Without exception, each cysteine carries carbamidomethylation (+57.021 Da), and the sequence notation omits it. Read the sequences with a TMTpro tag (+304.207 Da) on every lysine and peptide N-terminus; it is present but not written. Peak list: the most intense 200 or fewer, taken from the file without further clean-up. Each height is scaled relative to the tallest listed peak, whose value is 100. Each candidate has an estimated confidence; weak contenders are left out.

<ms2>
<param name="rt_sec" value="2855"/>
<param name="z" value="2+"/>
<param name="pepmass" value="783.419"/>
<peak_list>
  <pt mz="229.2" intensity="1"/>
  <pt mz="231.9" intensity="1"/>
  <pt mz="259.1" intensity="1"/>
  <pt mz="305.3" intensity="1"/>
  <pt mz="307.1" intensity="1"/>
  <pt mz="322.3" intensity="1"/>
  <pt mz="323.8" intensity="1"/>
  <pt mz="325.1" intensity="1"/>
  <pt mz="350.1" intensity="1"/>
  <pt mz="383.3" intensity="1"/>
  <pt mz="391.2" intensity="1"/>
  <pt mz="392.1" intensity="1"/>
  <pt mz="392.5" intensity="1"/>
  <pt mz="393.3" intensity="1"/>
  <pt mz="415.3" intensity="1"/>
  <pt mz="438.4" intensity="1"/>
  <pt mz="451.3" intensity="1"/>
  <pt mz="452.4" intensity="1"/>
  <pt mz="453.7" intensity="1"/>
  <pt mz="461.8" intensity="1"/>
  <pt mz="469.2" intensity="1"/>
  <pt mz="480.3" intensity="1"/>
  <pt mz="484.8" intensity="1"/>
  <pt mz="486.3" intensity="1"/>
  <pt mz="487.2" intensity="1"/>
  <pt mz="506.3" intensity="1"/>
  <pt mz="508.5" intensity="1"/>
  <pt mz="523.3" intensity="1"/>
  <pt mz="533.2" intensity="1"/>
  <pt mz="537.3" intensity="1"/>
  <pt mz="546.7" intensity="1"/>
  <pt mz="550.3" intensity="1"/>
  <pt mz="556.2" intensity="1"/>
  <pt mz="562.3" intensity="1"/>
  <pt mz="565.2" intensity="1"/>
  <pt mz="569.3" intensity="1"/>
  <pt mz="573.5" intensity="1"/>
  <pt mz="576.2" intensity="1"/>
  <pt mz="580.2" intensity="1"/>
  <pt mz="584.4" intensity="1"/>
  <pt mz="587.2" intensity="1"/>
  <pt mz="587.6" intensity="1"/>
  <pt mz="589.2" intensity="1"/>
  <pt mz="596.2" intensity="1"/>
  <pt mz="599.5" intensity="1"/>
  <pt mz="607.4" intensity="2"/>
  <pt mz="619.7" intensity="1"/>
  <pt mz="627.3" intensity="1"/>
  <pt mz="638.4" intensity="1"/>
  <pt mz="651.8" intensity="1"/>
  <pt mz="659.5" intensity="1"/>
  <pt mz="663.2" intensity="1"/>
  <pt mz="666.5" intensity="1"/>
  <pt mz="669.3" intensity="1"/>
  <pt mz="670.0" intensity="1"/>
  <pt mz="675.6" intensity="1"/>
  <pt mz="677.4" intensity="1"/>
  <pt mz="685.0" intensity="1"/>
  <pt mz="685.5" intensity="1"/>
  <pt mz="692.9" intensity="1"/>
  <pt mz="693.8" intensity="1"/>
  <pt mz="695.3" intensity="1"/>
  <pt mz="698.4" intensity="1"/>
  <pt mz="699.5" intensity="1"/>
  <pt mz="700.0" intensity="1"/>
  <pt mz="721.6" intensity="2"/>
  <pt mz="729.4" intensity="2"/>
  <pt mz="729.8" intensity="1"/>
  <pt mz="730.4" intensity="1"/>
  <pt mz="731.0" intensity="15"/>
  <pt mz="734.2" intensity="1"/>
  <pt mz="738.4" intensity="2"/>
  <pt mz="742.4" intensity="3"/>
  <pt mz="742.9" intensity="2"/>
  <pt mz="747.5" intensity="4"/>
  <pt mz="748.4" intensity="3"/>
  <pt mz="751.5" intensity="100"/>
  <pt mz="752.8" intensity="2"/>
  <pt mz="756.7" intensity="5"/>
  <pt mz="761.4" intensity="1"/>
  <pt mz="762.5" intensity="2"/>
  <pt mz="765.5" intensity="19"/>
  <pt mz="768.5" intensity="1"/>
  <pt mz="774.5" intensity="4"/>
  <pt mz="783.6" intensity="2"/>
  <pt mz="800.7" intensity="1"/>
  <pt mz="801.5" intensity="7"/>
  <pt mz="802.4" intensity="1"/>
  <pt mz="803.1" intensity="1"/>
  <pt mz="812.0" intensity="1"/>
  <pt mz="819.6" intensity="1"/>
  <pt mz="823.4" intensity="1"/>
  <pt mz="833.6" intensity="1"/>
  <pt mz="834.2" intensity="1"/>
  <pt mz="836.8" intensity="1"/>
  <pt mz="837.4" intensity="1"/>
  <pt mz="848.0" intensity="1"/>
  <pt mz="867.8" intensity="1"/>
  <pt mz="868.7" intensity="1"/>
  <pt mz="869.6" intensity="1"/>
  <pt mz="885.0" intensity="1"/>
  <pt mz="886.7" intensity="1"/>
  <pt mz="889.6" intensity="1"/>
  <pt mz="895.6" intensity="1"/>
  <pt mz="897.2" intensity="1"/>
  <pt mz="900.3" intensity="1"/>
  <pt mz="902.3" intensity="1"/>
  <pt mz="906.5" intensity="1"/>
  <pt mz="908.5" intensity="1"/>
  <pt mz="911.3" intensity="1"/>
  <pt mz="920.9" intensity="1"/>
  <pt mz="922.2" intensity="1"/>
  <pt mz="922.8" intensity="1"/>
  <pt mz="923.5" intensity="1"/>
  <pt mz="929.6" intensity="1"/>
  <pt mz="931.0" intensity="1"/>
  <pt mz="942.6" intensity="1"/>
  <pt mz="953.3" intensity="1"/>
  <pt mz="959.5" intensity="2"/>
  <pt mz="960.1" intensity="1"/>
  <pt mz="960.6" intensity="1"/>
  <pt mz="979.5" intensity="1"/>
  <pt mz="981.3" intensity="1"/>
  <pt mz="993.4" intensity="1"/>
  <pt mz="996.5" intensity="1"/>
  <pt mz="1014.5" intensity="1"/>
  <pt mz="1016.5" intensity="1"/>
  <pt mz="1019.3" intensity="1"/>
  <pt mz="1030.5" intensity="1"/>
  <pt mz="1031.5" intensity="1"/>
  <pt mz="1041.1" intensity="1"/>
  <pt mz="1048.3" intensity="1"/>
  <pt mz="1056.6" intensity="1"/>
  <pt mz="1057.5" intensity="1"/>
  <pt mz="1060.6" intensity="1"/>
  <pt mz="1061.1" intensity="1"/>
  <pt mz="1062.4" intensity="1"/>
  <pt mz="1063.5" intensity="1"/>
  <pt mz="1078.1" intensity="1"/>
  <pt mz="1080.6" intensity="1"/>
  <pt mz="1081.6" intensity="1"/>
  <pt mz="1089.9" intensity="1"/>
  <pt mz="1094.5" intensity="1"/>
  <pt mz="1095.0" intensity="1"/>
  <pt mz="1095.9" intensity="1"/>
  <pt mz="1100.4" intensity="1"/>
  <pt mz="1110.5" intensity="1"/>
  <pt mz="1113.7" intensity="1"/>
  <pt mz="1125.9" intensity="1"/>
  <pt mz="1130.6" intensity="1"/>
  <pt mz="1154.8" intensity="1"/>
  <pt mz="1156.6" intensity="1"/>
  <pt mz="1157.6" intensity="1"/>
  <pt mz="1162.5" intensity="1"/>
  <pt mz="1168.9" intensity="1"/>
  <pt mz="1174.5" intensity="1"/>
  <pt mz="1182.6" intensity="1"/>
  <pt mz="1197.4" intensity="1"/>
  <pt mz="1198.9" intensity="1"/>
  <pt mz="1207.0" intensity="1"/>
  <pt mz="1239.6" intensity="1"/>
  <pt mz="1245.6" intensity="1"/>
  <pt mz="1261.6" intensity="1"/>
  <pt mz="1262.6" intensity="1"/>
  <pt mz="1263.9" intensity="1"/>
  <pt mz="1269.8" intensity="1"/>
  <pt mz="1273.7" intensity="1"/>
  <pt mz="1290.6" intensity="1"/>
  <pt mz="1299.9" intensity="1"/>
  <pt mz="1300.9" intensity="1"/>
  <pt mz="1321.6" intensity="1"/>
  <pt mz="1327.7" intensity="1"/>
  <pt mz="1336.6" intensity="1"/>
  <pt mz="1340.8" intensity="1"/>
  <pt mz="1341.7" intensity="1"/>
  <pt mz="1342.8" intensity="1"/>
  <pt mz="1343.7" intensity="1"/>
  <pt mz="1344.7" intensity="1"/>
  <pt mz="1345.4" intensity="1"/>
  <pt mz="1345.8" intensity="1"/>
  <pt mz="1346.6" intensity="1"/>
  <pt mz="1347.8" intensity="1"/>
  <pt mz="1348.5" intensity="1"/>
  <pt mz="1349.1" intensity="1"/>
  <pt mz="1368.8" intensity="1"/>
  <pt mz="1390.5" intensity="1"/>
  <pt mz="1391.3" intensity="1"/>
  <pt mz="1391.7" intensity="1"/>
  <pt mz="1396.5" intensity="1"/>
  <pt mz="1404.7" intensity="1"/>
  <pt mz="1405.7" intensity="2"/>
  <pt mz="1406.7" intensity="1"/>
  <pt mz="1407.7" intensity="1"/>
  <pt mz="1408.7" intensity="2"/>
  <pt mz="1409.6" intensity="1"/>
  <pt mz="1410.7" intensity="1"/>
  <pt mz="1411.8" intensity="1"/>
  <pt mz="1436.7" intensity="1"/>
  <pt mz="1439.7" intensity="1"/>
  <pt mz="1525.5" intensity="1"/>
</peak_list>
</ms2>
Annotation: 607.4 [b3] | 774.5 [precursor-H2O^2+]
Putative peptide: SNTPM[+15.9949]AASPLTR
Estimated probability: 0.60
Lower-ranked matches: none of these, probability 0.40

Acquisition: Taxonomy: Streptomyces formicae. Recorded for this sample: material: whole-cell biomass; medium: SFM agar; time: 5 days growth. The protease here was trypsin. The peptide ions were fragmented by CID; the mass spectrometer was Orbitrap Eclipse. MS2 resolution: low (0.5 m/z tolerance).